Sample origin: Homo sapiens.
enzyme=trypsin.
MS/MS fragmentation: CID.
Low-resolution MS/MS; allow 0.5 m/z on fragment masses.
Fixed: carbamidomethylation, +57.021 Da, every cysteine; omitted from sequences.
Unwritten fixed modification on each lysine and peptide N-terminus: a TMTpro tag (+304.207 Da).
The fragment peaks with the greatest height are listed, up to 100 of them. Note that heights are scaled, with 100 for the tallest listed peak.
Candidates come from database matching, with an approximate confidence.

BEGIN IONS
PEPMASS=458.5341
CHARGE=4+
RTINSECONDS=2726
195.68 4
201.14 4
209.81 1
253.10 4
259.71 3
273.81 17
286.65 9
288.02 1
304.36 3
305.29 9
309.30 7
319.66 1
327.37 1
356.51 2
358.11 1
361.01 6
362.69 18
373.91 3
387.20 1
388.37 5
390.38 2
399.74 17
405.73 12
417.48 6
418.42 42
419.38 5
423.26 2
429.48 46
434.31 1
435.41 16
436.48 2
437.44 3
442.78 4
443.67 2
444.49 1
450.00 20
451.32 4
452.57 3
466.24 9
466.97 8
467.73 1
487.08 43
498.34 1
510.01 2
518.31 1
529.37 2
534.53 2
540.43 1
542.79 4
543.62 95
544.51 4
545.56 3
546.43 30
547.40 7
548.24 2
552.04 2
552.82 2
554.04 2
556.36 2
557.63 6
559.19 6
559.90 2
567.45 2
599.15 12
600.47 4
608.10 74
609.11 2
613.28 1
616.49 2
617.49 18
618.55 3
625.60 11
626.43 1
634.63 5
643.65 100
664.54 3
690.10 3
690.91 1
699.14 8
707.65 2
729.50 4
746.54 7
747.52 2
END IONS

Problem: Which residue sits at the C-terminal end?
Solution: K, lysine.

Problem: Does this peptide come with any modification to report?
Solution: None.

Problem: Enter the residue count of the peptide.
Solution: The peptide has 10 residues.

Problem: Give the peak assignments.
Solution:
  451.32 y1
  487.08 y5++
  543.62 y6++
  362.69 y6+++
  608.10 y7++
  405.73 y7+++
  643.65 y8++
  418.42 b1
  546.43 b2
  273.81 b2++
  617.49 b3
  746.54 b4
  599.15 y7-H2O++
  390.38 a1
  429.48 y8+++ or y4++
  419.38 b1 isotope
  547.40 b2 isotope
  618.55 b3 isotope
  747.52 b4 isotope

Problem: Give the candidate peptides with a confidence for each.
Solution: {"LQAELDHLRK": "secure"}

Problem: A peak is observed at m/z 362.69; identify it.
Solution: The signal at m/z 362.69 is annotated y6+++: the last 6 residues (LDHLRK), charge 3+.

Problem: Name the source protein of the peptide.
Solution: Genetic suppressor element 1 (GSE1, Q14687), residues 1189 to 1198.

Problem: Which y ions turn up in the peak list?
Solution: y1, y5, y6, y7 and y8.

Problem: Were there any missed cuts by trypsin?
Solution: 1, after R9.